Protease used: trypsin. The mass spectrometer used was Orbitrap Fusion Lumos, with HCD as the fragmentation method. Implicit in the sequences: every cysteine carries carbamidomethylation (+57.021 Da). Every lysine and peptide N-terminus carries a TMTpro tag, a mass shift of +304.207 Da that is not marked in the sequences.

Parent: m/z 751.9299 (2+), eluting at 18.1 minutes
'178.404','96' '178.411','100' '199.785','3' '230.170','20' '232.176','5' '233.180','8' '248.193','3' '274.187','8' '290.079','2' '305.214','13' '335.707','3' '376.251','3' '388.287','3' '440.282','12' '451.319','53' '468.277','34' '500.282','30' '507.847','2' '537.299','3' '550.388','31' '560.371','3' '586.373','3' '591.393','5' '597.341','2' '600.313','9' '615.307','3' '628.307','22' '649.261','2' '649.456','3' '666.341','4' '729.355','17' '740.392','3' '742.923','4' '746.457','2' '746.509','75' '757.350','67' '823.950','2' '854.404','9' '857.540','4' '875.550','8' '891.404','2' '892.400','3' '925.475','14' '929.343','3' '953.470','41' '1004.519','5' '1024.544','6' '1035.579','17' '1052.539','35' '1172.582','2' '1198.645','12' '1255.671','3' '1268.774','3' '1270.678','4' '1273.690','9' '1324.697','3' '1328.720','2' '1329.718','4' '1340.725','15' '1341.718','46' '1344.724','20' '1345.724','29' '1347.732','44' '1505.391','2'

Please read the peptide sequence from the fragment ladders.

The precursor at m/z 751.9299, charge 2+, has a neutral mass of 1501.845 Da.

y ions in order from the C-terminus, measured from water plus a proton (19.018):
y1 451.319: +432.301 = K(+304.21)
y2 550.388: +99.069 = V
y3 649.456: +99.068 = V
y4 746.509: +97.053 = P
y5 875.550: +129.041 = E
y6 1035.579: +160.029 = C(+57.02)
Last y -> MH+ (whole peptide): 467.27 = Y with the terminal +304.21

b ions, from the N-terminus, starting at a proton (1.007):
b1 468.277: +467.270 = Y with the terminal +304.21
b2 628.307: +160.030 = C(+57.02)
b3 757.350: +129.043 = E
b4 854.404: +97.054 = P
b5 953.470: +99.066 = V
b6 1052.539: +99.069 = V
Going from the last b ion to the whole peptide (MH+ minus water): 432.30 = K(+304.21)

It matches YCEPVVK, which is 1501.846 Da by calculation.

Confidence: 99%
Identified fragments: 290.079 is internal CE, 305.214 is cleaved tag, 440.282 is a1+, 451.319 is y1+, 468.277 is b1+, 550.388 is y2+, 600.313 is a2+, 628.307 is b2+, 649.456 is y3+, 729.355 is a3+, 742.923 is p-H2O++, 746.509 is y4+, 757.350 is b3+, 854.404 is b4+, 857.540 is y5-H2O+, 875.550 is y5+, 925.475 is a5+, 953.470 is b5+, 1024.544 is a6+, 1035.579 is y6+, 1052.539 is b6+